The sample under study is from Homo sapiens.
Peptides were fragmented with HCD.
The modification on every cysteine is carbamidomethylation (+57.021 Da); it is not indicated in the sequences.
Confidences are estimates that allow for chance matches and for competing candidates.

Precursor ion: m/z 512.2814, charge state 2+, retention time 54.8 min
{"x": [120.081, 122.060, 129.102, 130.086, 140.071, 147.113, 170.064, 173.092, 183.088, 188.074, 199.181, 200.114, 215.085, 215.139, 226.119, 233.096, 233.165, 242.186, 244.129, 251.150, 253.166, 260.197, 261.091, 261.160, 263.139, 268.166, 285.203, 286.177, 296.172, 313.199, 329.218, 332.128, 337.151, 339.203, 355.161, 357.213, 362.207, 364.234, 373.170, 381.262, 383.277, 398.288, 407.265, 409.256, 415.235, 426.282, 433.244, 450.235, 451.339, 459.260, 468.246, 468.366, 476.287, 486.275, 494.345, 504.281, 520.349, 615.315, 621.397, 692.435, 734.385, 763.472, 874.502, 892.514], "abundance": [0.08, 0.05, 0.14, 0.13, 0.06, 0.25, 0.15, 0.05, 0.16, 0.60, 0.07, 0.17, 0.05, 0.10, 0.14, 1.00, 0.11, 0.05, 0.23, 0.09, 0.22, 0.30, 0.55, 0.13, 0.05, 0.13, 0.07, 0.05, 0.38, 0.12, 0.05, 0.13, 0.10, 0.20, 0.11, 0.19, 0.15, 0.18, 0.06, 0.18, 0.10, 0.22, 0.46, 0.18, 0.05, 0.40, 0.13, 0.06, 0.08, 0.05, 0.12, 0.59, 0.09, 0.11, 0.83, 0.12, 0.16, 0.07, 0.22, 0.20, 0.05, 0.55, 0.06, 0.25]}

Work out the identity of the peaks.
Imm-F 120.081
y1-H2O 129.102
y1-NH3 130.086
y1 147.113
internal AAT-H2O 226.119
a2 233.096
y2-H2O 242.186
internal AAT 244.129
y2 260.197
b2 261.091
internal ATL-H2O 268.166
internal ATL 286.177
b3 332.128
internal AATL 357.213
internal TLF 362.207
internal EAAT 373.170
y3 407.265
internal ATLF 433.244
y4 520.349
y5 621.397
y6 692.435
y7 763.472
y8-H2O 874.502
y8 892.514

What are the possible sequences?
MEAATLFLK
Certainty: 0.99

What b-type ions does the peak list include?
b2 and b3.

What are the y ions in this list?
y1, y2, y3, y4, y5, y6, y7 and y8.